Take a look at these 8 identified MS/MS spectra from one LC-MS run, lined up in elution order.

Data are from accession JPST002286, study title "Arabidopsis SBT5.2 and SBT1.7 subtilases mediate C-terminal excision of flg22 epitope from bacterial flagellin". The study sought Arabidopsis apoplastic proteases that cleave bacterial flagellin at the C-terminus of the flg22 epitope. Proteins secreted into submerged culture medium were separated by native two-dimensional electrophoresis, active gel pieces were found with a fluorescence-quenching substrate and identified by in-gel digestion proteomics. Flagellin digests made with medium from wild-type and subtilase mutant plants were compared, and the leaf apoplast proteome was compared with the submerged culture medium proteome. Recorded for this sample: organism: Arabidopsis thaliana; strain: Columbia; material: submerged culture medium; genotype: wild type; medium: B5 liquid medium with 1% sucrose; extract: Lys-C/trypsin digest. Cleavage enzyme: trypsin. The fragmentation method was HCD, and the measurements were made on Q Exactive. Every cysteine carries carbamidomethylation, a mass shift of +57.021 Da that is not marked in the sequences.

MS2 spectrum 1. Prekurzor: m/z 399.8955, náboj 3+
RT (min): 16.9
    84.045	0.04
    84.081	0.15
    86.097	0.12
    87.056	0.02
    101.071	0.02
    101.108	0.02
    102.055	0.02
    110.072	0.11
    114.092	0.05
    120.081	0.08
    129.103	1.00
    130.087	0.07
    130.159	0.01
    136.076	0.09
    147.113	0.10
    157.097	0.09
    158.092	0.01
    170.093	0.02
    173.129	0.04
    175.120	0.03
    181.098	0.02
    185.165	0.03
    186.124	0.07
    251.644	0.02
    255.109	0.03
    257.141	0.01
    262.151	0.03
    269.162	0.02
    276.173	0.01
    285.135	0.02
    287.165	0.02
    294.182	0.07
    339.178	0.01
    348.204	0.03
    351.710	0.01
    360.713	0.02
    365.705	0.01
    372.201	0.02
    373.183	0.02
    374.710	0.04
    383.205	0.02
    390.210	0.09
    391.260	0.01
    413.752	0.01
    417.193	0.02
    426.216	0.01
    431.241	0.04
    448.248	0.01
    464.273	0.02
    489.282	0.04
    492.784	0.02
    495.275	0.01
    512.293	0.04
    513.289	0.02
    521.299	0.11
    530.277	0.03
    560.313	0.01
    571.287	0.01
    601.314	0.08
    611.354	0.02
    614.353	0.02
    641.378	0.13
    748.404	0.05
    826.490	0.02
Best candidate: GVGGTGKPLHFK
Est. probability: 99%
Mods: none
Calculated mass: 1196.6666 Da
Cleavages seen: 8 of 11
Residues the ladder does not order: G1-V2, G6-K7, P8-L9
Assignments:
* 129.10 = a2
* 84.08 = Imm-K-NH3
* 641.38 = y5
* 86.10 = Imm-L/I
* 521.30 = y10++
* 110.07 = Imm-H
* 147.11 = y1
* 157.10 = b2
* 120.08 = Imm-F
* 294.18 = y2
* 186.12 = a3
* 130.09 = y1-NH3
* 512.29 = y10-H2O++
* 431.24 = y3
* 348.20 = internal PLH
* 285.14 = internal HF
* 826.49 = y7
* 492.78 = y9++
* 464.27 = y8++
* 101.11 = Imm-K
* 276.17 = y2-H2O
* 495.28 = internal PLHF
* 413.75 = y7++
* 257.14 = internal HF-CO

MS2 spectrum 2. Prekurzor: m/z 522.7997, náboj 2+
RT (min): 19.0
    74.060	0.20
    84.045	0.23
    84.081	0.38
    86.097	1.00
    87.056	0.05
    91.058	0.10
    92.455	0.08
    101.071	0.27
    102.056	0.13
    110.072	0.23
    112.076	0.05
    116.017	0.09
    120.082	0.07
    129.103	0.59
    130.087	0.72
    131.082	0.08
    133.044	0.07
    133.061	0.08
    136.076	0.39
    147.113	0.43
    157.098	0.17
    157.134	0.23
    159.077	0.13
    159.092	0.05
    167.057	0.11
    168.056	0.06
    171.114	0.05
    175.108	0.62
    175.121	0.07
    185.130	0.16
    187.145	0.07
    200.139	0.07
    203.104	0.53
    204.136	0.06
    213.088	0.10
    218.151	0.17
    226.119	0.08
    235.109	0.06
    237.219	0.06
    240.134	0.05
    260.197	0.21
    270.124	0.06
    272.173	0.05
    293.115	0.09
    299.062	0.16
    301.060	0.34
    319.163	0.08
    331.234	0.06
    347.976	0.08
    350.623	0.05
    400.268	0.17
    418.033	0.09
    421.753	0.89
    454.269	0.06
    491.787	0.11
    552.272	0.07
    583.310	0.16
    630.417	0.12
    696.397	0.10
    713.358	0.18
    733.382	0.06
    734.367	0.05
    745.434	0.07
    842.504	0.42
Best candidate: TTPDKIEIK
Est. probability: 99%
Mods: none
Calculated mass: 1043.5863 Da
Cleavages seen: 5 of 8
Residues the ladder does not order: K5-E7
Assignments:
* 86.10 = Imm-L/I
* 421.75 = y7++
* 130.09 = y1-NH3
* 175.11 = a2
* 129.10 = y1-H2O
* 203.10 = b2
* 147.11 = y1
* 842.50 = y7
* 84.08 = Imm-K-NH3
* 84.05 = Imm-E-H2O
* 260.20 = y2
* 74.06 = a1
* 583.31 = internal PDKIE
* 102.06 = Imm-E
* 630.42 = y5
* 696.40 = internal PDKIEI
* 213.09 = internal PD
* 745.43 = y6
* 454.27 = internal PDKI

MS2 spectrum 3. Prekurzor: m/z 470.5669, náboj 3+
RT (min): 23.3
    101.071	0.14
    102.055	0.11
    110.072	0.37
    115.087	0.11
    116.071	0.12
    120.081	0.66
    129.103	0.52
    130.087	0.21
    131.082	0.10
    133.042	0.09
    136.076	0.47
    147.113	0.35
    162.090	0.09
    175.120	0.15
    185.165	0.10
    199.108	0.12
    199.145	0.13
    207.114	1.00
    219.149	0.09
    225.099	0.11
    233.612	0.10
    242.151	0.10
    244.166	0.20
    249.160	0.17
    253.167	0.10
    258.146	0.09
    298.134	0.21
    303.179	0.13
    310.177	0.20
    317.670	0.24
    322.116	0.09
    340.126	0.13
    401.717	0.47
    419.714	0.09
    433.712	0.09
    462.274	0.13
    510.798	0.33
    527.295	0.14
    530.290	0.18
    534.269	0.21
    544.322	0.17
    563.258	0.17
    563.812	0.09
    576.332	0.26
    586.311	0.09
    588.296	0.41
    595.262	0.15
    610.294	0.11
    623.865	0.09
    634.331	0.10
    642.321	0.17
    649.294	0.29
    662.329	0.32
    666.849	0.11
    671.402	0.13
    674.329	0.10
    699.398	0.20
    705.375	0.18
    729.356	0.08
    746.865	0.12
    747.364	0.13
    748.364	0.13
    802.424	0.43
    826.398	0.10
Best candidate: SFGRDVVDSHYK
Est. probability: 99%
Mods: none
Calculated mass: 1408.6735 Da
Cleavages seen: 7 of 11
Residues the ladder does not order: S1-F2, G3-D5, S9-H10
Assignments:
* 207.11 = a2
* 120.08 = Imm-F
* 129.10 = y1-H2O
* 136.08 = Imm-Y
* 588.30 = y10++
* 110.07 = Imm-H
* 147.11 = y1
* 662.33 = b6
* 649.29 = y5
* 534.27 = y4
* 130.09 = y1-NH3
* 310.18 = y2
* 563.26 = b5
* 340.13 = internal DSH
* 748.36 = y6
* 634.33 = a6
* 322.12 = internal DSH-H2O

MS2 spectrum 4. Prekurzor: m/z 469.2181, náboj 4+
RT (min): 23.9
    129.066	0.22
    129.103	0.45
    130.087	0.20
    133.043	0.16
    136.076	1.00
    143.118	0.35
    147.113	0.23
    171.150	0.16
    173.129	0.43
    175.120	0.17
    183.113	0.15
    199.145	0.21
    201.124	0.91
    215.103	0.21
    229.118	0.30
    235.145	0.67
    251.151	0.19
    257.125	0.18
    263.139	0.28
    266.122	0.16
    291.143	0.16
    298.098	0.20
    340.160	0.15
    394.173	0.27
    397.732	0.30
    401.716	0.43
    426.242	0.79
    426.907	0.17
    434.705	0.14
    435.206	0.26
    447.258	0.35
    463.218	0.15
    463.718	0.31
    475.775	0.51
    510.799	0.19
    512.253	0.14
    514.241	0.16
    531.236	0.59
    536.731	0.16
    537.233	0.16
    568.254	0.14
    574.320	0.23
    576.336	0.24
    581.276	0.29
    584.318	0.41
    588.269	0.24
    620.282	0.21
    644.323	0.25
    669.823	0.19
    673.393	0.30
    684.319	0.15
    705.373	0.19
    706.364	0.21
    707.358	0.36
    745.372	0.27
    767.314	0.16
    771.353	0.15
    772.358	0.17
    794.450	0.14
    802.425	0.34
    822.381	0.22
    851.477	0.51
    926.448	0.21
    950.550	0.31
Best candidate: NCTLHLSDSTTIHCSK
Est. probability: 90%
Mods: only the fixed ones
Calculated mass: 1872.8458 Da
Cleavages seen: 6 of 15
Residues the ladder does not order: N1-L6, S7-T10, C14-S15
Assignments:
* 531.24 = y4
* 129.10 = y1-H2O
* 394.17 = y3
* 745.37 = y6
* 644.32 = y5
* 147.11 = y1
* 130.09 = y1-NH3
* 266.12 = y4++
* 133.04 = Imm-C(cam)
* 684.32 = y12-H2O++
* 568.25 = y10++
Probably mixed in: AGQTVVGPIHGVSGK [z=3] - b2 129.07, b3 257.13, y5 447.26, y6 584.32, y8 794.45, y9 851.48, y10 950.55

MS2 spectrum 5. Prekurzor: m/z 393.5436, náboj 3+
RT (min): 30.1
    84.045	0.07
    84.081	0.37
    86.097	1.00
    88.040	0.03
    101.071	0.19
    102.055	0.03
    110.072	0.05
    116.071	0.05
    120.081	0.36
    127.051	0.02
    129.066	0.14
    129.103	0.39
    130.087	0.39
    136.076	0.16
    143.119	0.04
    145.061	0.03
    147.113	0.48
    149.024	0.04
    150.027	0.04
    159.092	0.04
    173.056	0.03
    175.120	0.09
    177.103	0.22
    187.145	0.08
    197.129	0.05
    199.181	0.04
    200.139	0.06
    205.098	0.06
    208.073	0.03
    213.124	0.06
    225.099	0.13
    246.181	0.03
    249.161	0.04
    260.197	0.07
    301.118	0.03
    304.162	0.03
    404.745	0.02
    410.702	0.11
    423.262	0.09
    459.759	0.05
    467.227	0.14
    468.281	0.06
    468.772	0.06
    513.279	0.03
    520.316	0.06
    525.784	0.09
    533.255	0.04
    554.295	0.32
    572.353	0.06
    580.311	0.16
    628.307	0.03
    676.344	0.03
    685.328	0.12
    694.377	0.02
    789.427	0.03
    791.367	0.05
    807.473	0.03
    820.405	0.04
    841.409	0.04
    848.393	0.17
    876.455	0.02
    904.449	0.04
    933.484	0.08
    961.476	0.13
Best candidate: AGDQIRDYIK
Est. probability: 99%
Mods: none
Calculated mass: 1177.6091 Da
Cleavages seen: 6 of 9
Residues the ladder does not order: D3-Q4, I5-D7
Assignments:
* 86.10 = Imm-L/I
* 147.11 = y1
* 130.09 = y1-NH3
* 129.10 = y1-H2O
* 84.08 = Imm-K-NH3
* 554.30 = y9++
* 101.07 = a2
* 136.08 = Imm-Y
* 467.23 = b5-H2O
* 129.07 = b2
* 525.78 = y8++
* 423.26 = y3
* 84.05 = Imm-Q-NH3
* 260.20 = y2
* 459.76 = y7-NH3++
* 173.06 = internal GD
* 88.04 = Imm-D
* 145.06 = internal GD-CO
* 513.28 = internal DQIR
* 807.47 = y6

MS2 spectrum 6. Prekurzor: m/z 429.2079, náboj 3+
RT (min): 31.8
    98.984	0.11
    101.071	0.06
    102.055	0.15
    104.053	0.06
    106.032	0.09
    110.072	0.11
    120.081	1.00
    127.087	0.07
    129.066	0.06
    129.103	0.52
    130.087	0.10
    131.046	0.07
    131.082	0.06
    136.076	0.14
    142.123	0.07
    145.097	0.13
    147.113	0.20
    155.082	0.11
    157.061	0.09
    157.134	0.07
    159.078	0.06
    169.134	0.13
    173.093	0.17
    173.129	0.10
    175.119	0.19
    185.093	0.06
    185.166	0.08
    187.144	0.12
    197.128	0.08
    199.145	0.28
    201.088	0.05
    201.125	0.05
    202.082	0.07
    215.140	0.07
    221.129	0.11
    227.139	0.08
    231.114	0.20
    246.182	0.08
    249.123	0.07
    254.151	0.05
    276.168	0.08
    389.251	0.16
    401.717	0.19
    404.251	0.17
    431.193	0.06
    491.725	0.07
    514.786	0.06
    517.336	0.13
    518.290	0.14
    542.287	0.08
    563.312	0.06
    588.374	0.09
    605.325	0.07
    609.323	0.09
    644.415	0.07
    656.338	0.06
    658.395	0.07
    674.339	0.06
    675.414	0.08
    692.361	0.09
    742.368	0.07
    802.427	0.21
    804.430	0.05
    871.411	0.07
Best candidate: ITAEEAEHMVR
Est. probability: 90%
Mods: none
Calculated mass: 1284.6132 Da
Cleavages seen: 5 of 10
Residues the ladder does not order: I1-T2, A3-E4, A6-E7, H8-V10
Assignments:
* 175.12 = y1
* 102.06 = Imm-E
* 187.14 = a2
* 110.07 = Imm-H
* 542.29 = y4
* 197.13 = b2-H2O
* 742.37 = y6
* 215.14 = b2
* 871.41 = y7
* 491.73 = y8-H2O++
* 104.05 = Imm-M

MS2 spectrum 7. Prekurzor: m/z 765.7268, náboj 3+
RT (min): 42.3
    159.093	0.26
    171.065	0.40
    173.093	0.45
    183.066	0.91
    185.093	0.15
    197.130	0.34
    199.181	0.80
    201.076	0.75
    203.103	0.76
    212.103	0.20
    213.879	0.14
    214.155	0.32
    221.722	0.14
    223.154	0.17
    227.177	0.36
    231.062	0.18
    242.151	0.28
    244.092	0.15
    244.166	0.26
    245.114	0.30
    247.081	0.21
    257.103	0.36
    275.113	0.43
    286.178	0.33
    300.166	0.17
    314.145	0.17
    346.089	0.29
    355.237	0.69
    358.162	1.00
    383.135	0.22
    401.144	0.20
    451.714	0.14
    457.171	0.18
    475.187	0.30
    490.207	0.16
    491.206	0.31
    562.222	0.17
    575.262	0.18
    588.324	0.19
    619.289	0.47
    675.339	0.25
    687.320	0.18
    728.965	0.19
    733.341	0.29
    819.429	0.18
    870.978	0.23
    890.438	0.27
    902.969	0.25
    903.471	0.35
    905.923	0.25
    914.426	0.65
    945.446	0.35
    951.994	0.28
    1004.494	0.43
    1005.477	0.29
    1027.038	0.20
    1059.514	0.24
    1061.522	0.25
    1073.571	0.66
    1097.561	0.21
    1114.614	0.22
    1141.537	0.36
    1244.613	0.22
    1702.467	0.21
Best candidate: LIQLPTSCQLHNASITNCPK
Est. probability: 90%
Mods: only the fixed ones
Calculated mass: 2294.1511 Da
Cleavages seen: 8 of 19
Residues the ladder does not order: P5-L10, A13-I15, T16-C18, P19-K20
Assignments:
* 199.18 = a2
* 355.24 = b3
* 914.43 = y16++
* 619.29 = y5
* 1004.49 = y9
* 1141.54 = y10
* 227.18 = b2
* 890.44 = y8
* 244.17 = y2
* 905.92 = y16-NH3++

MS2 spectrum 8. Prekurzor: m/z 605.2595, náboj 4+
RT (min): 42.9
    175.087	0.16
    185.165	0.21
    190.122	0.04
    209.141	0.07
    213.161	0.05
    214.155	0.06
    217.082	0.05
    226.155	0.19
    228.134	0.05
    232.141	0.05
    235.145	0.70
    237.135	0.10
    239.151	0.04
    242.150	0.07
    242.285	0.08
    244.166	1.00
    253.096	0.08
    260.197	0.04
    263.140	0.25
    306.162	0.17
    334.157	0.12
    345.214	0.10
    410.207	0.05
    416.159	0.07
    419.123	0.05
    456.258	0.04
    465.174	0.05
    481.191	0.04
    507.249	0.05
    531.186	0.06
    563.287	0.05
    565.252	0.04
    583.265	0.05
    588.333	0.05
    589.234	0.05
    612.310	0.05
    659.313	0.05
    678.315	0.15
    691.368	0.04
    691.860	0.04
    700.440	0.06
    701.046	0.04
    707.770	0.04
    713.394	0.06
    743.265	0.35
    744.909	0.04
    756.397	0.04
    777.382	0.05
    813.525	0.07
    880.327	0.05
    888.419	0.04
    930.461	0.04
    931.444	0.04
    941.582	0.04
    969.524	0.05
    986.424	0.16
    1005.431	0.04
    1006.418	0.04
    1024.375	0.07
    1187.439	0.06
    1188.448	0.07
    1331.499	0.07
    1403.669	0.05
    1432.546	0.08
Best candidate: YVFWM(ox)TGSYGSHPDDHYDPK
Est. probability: 90%
Mods: oxidation on M5
Calculated mass: 2417.0059 Da
Cleavages seen: 5 of 19
Residues the ladder does not order: Y1-V2, W4-H12, P13-D15, H16-D18, P19-K20
Assignments:
* 244.17 = y2
* 235.15 = a2
* 743.27 = internal PDDHYD
* 263.14 = b2
* 226.16 = y2-H2O
* 986.42 = y8
* 416.16 = internal DHY
* 531.19 = internal DDHY
* 465.17 = internal HPDD
* 410.21 = b3
* 659.31 = y5
* 481.19 = internal FWM(ox)